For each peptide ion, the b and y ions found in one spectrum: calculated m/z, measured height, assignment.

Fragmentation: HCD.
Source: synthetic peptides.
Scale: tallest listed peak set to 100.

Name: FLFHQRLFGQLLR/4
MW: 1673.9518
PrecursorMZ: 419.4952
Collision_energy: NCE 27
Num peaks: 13
175.119 73 y1
261.160 30 b2
288.203 100 y2
401.287 89 y3
415.227 36 b6 2+
423.251 57 y10 3+
471.769 16 b7 2+
472.274 60 y11 3+
509.968 22 y12 3+
565.843 75 y9 2+
573.814 45 b9 2+
634.373 34 y10 2+
637.843 43 b10 2+

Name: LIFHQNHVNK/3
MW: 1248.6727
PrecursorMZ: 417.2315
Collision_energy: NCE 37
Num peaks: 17
147.113 38 y1
227.175 16 b2
249.145 3 y4 2+
261.156 100 y2
360.224 23 y3
370.196 1 y6 2+
438.725 46 y7 2+
445.735 1 b7 2+
497.283 19 y4
511.303 1 b4
512.260 9 y8 2+
611.326 17 y5
639.361 2 b5
739.385 22 y6
753.404 3 b6
876.443 11 y7
1023.512 1 y8

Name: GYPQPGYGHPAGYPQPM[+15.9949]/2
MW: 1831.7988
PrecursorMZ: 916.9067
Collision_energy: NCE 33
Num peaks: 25
166.053 11 y1
221.092 1 b2
263.106 100 y2
318.145 3 b3
391.165 1 y3
446.203 2 b4
488.217 8 y4
543.256 1 b5
563.259 1 b11 2+
600.278 1 b6
651.281 1 y5
694.309 1 y13 2+
763.341 1 b7
806.864 1 y15 2+
834.384 1 b16 2+
876.392 4 y8
957.421 5 b9
1013.451 1 y9
1070.472 1 y10
1125.511 17 b11
1182.533 1 b12
1290.557 1 y12
1345.596 4 b13
1387.610 8 y13
1570.707 3 b15

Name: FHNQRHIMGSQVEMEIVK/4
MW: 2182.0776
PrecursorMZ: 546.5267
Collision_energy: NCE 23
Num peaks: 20
147.113 9 y1
246.181 7 y2
285.135 24 b2
310.178 5 y5 2+
359.265 2 y3
403.530 2 b10 3+
424.233 9 y7 2+
446.216 7 b11 3+
467.244 3 b7 2+
488.308 8 y4
522.253 2 b13 3+
532.764 3 b8 2+
561.275 5 b9 2+
604.791 18 b10 2+
619.348 40 y5
668.820 100 b11 2+
718.354 30 b12 2+
748.391 56 y6
782.875 11 b13 2+
847.459 13 y7

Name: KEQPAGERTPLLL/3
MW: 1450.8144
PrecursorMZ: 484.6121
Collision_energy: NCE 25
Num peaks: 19
132.102 36 y1
242.132 1 b4 2+
245.186 12 y2
258.145 1 b2
277.650 1 b5 2+
386.203 3 b3
448.733 1 b8 2+
455.323 1 y4
483.256 1 b4
485.290 2 y9 2+
499.257 4 b9 2+
547.783 2 b10 2+
554.293 1 b5
604.325 92 b11 2+
611.315 1 b6
660.867 100 b12 2+
712.472 1 y6
740.357 1 b7
898.536 1 y8

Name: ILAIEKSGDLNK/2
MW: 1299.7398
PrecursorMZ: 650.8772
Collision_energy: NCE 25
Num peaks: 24
147.113 15 y1
227.175 51 b2
261.156 13 y2
298.213 48 b3
374.240 25 y3
411.297 9 b4
445.733 2 y8 2+
489.267 3 y4
502.275 12 y9 2+
537.793 100 y10 2+
540.339 9 b5
546.288 7 y5
594.335 55 y11 2+
633.320 27 y6
668.434 4 b6
755.466 4 b7
761.415 27 y7
890.458 51 y8
927.515 18 b9
1003.542 26 y9
1040.599 7 b10
1074.579 66 y10
1154.642 10 b11
1187.663 5 y11

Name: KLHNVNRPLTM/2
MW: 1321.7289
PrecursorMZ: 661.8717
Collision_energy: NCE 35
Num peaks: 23
150.058 5 y1
242.186 7 b2
251.106 10 y2
364.190 1 y3
366.197 1 y6 2+
379.245 15 b3
431.754 2 b7 2+
461.243 8 y4
480.280 2 b8 2+
493.288 2 b4
536.822 5 b9 2+
541.282 100 y9 2+
587.346 3 b10 2+
592.357 3 b5
597.824 8 y10 2+
617.344 5 y5
706.399 1 b6
731.387 21 y6
830.455 27 y7
862.501 3 b7
944.498 62 y8
1081.557 20 y9
1194.641 8 y10

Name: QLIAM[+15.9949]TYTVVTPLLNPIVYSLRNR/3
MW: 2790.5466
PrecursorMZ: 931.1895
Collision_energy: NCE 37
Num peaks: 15
175.119 91 y1
242.150 93 b2
355.234 50 b3
559.327 21 y9 2+
616.349 15 y10 2+
777.959 100 y13 2+
828.483 79 y14 2+
878.017 76 y15 2+
927.552 55 y16 2+
978.075 95 y17 2+
1059.607 75 y18 2+
1110.131 38 y19 2+
1117.648 36 y9
1231.691 35 y10
1554.911 39 y13

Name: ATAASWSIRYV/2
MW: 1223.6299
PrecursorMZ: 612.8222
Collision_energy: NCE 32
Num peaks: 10
118.086 15 y1
173.092 28 b2
244.129 17 b3
315.166 21 b4
550.335 21 y4
637.367 56 y5
823.446 49 y6
910.478 100 y7
981.515 50 y8
1052.552 45 y9

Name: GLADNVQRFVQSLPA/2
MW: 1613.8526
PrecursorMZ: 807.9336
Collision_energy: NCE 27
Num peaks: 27
171.113 2 b2
187.108 100 y2
242.150 1 b3
300.192 4 y3
387.224 1 y4
427.728 1 b8 2+
471.220 1 b5
501.262 5 b9 2+
515.282 2 y5
550.796 9 b10 2+
570.288 3 b6
614.825 11 b11 2+
658.341 21 b12 2+
698.347 1 b7
714.883 3 b13 2+
763.410 1 b14 2+
854.448 3 b8
917.520 1 y8
1001.516 4 b9
1045.579 1 y9
1100.585 11 b10
1144.647 1 y10
1228.643 4 b11
1258.690 1 y11
1315.675 4 b12
1373.717 1 y12
1428.759 40 b13

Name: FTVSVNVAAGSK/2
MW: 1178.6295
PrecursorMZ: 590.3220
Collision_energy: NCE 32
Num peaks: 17
147.113 8 y1
234.145 2 y2
249.123 76 b2
291.166 10 y3
348.192 3 b3
362.203 21 y4
373.214 4 y8 2+
433.241 27 y5
435.224 8 b4
466.264 4 y10 2+
532.309 9 y6
646.352 43 y7
745.420 30 y8
747.404 2 b7
832.452 100 y9
931.521 66 y10
1032.568 11 y11

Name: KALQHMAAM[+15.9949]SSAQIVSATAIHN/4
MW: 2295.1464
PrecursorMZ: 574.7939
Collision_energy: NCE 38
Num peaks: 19
133.061 68 y1
200.139 6 b2
270.120 100 y2
383.204 15 y3
426.231 22 b8 2+
454.241 13 y4
499.749 27 b9 2+
543.265 25 b10 2+
555.289 26 y5
581.296 16 b17 3+
586.781 23 b11 2+
622.300 26 b12 2+
626.326 21 y6
686.329 32 b13 2+
709.381 7 b6
713.358 43 y7
794.393 7 y16 2+
812.426 17 y8
998.491 7 b9

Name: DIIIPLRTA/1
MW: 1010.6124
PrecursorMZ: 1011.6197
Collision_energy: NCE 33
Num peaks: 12
229.118 32 b2
342.202 56 b3
347.204 6 y3
455.286 8 b4
460.288 1 y4
552.339 2 b5
557.341 31 y5
670.425 8 y6
783.509 6 y7
821.524 17 b7
896.593 100 y8
922.572 8 b8

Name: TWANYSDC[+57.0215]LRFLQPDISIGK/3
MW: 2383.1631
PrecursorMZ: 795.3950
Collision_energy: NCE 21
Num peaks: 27
147.113 1 y1
204.134 1 y2
288.134 49 b2
317.218 1 y3
359.171 10 b3
365.211 2 y7 2+
404.250 1 y4
473.214 5 b4
517.334 2 y5
634.280 2 b10 2+
636.278 5 b5
637.367 3 y11 2+
707.814 2 b11 2+
723.310 1 b6
729.414 13 y7
764.356 4 b12 2+
773.924 3 y13 2+
828.385 7 b13 2+
831.438 5 y14 2+
857.473 5 y8
874.954 26 y15 2+
956.485 15 y16 2+
970.557 1 y9
1013.507 28 y17 2+
1049.025 100 y18 2+
1117.625 1 y10
1142.065 1 y19 2+